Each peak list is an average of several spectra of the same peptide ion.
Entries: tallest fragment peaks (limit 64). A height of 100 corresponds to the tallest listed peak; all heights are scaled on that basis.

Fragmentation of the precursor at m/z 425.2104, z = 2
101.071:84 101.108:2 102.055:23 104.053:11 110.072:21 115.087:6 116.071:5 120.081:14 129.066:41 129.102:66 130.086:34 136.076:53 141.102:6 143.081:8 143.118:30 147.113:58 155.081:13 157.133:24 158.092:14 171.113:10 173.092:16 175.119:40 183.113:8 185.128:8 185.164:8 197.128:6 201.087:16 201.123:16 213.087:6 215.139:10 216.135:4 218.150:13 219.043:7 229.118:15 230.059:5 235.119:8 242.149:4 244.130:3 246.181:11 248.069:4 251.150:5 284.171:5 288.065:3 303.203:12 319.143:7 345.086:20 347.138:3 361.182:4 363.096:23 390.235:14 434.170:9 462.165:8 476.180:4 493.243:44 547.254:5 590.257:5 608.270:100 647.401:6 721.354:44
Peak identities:
147.11: y1 +K
246.18: y2 +V
303.20: y3 +G
390.24: y4 +S
493.24: y5 +C
608.27: y6 +D
721.35: y7 +L
361.18: y7^2+
129.07: b2 +GA
242.15: b3 +L
129.10: y1-H2O
130.09: y1-NH3
590.26: y6-H2O
101.07: a2
157.13: internal AL-CO
185.13: internal AL
201.12: internal LD-CO
219.04: internal DC
229.12: internal LD
230.06: internal CSG-H2O
244.13: internal SGV
248.07: internal CSG
347.14: internal CSGV
363.10: internal DCSG
101.11: Imm-K
Putative peptide: GALDCSGVK 99%
Modifications: none
Formula: C34H60N10O13S
Theoretical neutral mass: 848.4062 Da
Intensity explained: 60%
Cleavages seen: 7 of 8
Species: Escherichia coli
Order not fixed by the main ion series: G1-A2

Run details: The biological source of the sample is Escherichia coli. Fragmentation was carried out by HCD.